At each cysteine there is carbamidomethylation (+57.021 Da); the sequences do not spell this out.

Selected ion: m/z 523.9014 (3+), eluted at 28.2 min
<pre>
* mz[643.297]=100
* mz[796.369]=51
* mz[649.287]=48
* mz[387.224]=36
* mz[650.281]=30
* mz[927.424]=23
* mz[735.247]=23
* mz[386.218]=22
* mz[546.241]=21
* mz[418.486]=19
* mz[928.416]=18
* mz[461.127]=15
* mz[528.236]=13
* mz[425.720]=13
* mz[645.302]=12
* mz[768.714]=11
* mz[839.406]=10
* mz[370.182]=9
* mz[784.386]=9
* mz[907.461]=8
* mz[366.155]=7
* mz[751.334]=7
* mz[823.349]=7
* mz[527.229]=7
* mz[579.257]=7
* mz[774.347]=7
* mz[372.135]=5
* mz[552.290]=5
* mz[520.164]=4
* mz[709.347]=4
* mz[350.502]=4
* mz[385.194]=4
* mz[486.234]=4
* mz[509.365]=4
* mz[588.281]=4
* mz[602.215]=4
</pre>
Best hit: DVRDYFMPCPNR [0.99]
Modified residues: only the fixed ones
Elemental formula: C67H100N20O20S2
Monoisotopic mass: 1568.6864 Da
Bonds covered: 6 of 11
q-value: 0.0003
Residues the ladder does not order: D1-D4, P10-R12
Interpreted peaks: y5 (643.297) | b6 (796.369) | b5 (649.287) | b7 (927.424) | y3 (386.218) | y4 (546.241) | y4-H2O (528.236) | y6 (774.347) | internal CPN (372.135) | b4 (486.234)

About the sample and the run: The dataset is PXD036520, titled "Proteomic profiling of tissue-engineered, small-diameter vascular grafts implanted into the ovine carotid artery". Sample: Ovis aries. Proteins were subjected to digestion with trypsin. Mass spectrometer used: timsTOF Pro.